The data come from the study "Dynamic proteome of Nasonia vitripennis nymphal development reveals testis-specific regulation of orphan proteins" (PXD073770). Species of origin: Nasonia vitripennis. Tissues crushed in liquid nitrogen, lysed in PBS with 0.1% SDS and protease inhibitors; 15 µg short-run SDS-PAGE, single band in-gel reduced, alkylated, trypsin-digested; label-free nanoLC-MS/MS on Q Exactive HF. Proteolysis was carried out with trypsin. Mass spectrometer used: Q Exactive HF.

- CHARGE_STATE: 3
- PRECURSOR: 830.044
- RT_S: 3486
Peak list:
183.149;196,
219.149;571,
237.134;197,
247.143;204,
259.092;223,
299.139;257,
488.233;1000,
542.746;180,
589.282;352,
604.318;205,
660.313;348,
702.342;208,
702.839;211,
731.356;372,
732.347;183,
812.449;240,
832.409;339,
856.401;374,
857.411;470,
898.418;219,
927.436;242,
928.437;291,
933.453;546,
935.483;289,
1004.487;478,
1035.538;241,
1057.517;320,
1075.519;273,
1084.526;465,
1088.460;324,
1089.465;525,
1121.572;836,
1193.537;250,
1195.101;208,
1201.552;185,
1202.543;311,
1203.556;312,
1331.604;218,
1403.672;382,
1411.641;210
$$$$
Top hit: EEPLTEGGEEAEAAAATTAATPEDK
Certainty: fairly confident
Other possibilities: n/a
Mods: none
Formula: C102H162N26O46
Calculated monoisotopic mass: 2487.1137 Da
Matched intensity: 32%
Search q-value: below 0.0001
Protein match: Uncharacterized protein (100119412, A0A7M7G403)
Organism: Nasonia vitripennis
Observed mass: 2487.110 Da
Assignments: 259.092 b2, 488.233 y4, 589.282 y5, 660.313 y6, 731.356 y7, 832.409 y8, 933.453 y9, 1004.487 y10, 1057.517 y11-H2O, 1075.519 y11